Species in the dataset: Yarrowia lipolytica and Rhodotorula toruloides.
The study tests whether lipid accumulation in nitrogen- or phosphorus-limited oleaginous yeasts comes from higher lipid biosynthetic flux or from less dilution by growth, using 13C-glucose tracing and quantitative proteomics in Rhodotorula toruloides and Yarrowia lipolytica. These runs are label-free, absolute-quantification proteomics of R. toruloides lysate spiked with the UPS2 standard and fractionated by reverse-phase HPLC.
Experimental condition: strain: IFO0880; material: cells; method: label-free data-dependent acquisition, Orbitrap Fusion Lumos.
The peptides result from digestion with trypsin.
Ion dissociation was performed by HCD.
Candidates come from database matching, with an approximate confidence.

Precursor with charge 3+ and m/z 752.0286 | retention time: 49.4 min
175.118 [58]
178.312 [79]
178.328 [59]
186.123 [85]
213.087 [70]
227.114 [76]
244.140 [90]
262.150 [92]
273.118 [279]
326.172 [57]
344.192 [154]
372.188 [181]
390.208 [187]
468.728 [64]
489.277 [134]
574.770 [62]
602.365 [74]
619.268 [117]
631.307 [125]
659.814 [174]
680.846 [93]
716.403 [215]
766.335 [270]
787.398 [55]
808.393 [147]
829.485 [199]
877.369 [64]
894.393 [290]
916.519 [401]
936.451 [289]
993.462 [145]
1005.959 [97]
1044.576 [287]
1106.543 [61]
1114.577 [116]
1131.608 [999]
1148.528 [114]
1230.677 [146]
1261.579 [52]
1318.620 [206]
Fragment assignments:
894.39	y7
936.45	b9
766.34	y6
1318.62	y11
659.81	y11^2+
808.39	b8
993.46	y8
631.31	b12^2+
619.27	y5
1148.53	b11
680.85	b13^2+
244.14	b2
227.11	b2-17
213.09	int. PD
877.37	y7-17
468.73	b9^2+
574.77	b11^2+
1106.54	y9
175.12	y1
326.17	int. PDL
Peptide call: SRPPPGSEQPDLVQFGEEER
Confidence: fairly confident, 90%
Modified residues: none; Chemical formula: C96H148N28O35; Theoretical neutral mass: 2253.0662 Da; Intensity explained: 40%; Cleavages seen: 9 of 19; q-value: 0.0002; Neutral mass: 2253.064 Da
Probable co-eluting peptide: SANVSQSLNLVQSR, 2+, precursor 751.90. Ions: y2 262.15, b3 273.12, b4 372.19, y3 390.21, y4 489.28, y6 716.40, y7 829.49, y8 916.52, y9 1044.58, y10 1131.61, y11 1230.68